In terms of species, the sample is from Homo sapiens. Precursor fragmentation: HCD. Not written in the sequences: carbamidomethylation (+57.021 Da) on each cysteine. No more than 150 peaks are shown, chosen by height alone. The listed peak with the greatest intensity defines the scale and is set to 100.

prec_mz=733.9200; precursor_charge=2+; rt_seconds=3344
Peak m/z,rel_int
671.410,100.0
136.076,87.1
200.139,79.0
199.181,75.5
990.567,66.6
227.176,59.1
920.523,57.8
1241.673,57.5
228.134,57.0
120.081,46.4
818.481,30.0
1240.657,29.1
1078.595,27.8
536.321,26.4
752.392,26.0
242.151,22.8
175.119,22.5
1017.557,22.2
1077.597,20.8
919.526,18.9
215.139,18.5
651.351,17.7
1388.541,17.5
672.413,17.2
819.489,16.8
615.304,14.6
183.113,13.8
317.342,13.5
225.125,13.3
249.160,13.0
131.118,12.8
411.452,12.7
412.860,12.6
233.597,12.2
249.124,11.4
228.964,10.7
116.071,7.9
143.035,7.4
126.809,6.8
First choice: LLYSATFPLSVQK - 99%
Cleavages seen: 6 of 12 | Organism: Homo sapiens | Observed mass: 1465.825 Da | Order not shown by the fragments: P8-K13
Identified fragments: 671.410 -> y6, 818.481 -> y7, 919.526 -> y8, 990.567 -> y9, 1077.597 -> y10, 1240.657 -> y11, 227.176 -> b2, 199.181 -> a2, 200.139 -> internal VQ-CO, 228.134 -> internal VQ, 249.124 -> internal TF, 120.081 -> F immonium, 136.076 -> Y immonium, 672.413 -> y6 13C, 819.489 -> y7 13C, 1078.595 -> y10 13C